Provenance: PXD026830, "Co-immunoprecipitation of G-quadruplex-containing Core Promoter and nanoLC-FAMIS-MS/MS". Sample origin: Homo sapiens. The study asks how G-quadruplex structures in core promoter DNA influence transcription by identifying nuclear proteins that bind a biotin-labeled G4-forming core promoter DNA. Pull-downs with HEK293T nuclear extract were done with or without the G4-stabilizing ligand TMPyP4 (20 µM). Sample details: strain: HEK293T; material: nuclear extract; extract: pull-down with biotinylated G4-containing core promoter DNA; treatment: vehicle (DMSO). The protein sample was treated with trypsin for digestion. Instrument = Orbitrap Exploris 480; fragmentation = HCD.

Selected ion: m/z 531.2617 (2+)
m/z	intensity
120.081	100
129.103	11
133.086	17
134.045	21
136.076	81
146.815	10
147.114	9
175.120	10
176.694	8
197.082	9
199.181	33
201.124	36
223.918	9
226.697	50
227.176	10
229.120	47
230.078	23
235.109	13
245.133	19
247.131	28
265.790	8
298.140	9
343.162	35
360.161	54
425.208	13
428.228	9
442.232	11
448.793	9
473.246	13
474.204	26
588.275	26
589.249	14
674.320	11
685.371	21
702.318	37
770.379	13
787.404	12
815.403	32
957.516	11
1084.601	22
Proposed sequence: VEMLDNLLD (confidence 0.99)
Precursor mass error: -2.1 ppm | Share of listed intensity explained: 41% | Organism: Homo sapiens | Peptide ends: one end was not made by the enzyme
Annotation:
- y_1, 134.045
- y_2, 247.131
- b_2, 229.120
- b_3, 360.161
- b_4, 473.246
- b_5, 588.275
- b_6, 702.318
- b_7, 815.403
- a_2, 201.124
- a_6, 674.320
- a_7, 787.404
- internal LDN, 343.162
- internal MLDN, 474.204